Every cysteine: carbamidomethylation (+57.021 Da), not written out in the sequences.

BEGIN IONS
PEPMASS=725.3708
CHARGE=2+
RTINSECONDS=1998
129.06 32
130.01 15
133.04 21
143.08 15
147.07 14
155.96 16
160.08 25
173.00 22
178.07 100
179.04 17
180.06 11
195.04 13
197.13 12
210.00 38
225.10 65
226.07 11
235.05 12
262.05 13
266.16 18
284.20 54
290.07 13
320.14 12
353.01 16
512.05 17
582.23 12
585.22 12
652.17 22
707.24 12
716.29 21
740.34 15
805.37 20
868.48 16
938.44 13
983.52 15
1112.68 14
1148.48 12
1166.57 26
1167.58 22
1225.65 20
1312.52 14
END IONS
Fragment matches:
147.07 y1
284.20 y2
740.34 y6
868.48 y7
983.52 y8
1112.68 y9
1225.65 y10
225.10 b2
582.23 b5
938.44 b8
1166.57 b10
129.06 y1-H2O
266.16 y2-H2O
320.14 b3-H2O
805.37 b7-H2O
1148.48 b10-H2O
197.13 a2
716.29 precursor-H2O++
1167.58 b10 isotope
Candidate: HSLEDKLDLDHK
Assignment confidence: 99%
Could also be: none
PTMs: none
Monoisotopic mass: 1448.7260 Da
Precursor error: +0.8 ppm
Explained intensity: 49%
Backbone bonds with an ion: 8 of 11
Observed mass: 1448.727 Da
Specificity: one end was not made by the enzyme
Stretches of unproven order: H1-S2, L7-D8, L9-D10

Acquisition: Proteolytic enzyme: trypsin. These are HCD spectra. Fragment m/z values are accurate only to about 0.5.